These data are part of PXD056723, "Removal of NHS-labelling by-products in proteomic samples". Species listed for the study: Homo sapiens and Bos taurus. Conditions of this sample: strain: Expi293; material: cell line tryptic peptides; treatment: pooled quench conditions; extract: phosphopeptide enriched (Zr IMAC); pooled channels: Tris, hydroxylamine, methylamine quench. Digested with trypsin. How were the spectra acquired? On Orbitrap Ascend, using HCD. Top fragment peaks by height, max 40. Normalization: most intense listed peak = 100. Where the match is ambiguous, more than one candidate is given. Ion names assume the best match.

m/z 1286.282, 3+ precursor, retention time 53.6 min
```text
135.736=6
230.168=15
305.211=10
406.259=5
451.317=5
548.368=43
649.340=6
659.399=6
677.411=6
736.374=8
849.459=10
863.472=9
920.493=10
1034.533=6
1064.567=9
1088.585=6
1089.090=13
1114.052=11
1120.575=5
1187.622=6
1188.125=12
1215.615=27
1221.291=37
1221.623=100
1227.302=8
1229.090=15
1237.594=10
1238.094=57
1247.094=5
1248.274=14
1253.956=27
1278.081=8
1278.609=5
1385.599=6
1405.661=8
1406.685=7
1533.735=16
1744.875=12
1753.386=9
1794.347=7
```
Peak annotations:
ion	m/z
tag ion	305.211
b1	406.259
y1	451.317
y2	548.368
b3	649.340
y3-H2O	659.399
y3	677.411
b4	736.374
b5	849.459
y5	863.472
b6	920.493
b7	1034.533
b14 2+	1088.585
b14 2+ isotope	1089.090
b16-H3PO4 2+	1187.622
b16-H3PO4 2+ isotope	1188.125
y9	1385.599
b11	1533.735
Plausible peptides:
1) [+304.2071]-TENSLANENQQPIK[+304.2071]S[+79.9663]EPES[+79.9663]EGEEPK[+304.2071], probability 99%
Modifications: a TMTpro tag on the N-terminus, a TMTpro tag on K14, phosphorylation on S15, phosphorylation on S19 and a TMTpro tag on K25
Bonds covered: 13 of 24
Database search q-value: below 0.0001
Order taken from the database: E2-N3, E8-Q11, P12-K14, S15-E16, P17-E20, G21-E22